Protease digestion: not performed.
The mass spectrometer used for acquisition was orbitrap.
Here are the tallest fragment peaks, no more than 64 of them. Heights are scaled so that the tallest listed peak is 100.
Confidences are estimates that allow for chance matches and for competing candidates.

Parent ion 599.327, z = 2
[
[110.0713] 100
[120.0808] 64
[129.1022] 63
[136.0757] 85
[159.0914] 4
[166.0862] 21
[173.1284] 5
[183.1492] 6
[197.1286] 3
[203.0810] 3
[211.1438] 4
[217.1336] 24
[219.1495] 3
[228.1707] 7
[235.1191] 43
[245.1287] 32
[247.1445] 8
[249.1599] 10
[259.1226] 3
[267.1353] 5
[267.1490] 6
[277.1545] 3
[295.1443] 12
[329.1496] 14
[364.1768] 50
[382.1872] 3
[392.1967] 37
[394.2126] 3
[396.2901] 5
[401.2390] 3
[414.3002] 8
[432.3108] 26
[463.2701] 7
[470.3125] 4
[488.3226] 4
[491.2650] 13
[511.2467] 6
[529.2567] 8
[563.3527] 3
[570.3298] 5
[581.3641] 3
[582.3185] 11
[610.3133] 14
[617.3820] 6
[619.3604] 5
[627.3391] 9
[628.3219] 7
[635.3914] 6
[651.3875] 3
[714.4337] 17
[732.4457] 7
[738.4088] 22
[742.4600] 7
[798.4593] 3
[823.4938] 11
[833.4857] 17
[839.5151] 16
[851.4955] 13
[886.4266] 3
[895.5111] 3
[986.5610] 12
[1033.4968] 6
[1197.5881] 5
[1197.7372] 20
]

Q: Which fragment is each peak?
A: 166.0862 -> y1; 329.1496 -> y2; 570.3298 -> y4; 235.1191 -> b2; 382.1872 -> b3; 529.2567 -> b4; 628.3219 -> b5; 277.1545 -> y4-NH3++; 364.1768 -> b3-H2O; 511.2467 -> b4-H2O; 610.3133 -> b5-H2O; 738.4088 -> b6-H2O; 851.4955 -> b7-H2O; 217.1336 -> int. PF-CO; 219.1495 -> int. FV-CO; 228.1707 -> int. VK; 245.1287 -> int. PF; 247.1445 -> int. FV; 267.1490 -> int. FF-CO; 295.1443 -> int. FF; 392.1967 -> int. PFF; 394.2126 -> int. FFV; 488.3226 -> int. FVKL; 491.2650 -> int. PFFV; 619.3604 -> int. PFFVK; 732.4457 -> int. PFFVKL; 110.0713 -> H immonium; 120.0808 -> F immonium; 136.0757 -> Y immonium

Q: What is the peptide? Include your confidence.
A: HPFFVKLYF [99%]

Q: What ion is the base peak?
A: That's H immonium at m/z 110.0713, in other words the immonium ion of histidine.

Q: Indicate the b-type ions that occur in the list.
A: b2, b3, b4 and b5.

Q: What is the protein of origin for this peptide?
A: 3-phosphoinositide-dependent protein kinase 1 (PDPK1, O15530), residues 139 to 147; number of other genes with the same peptide: 1.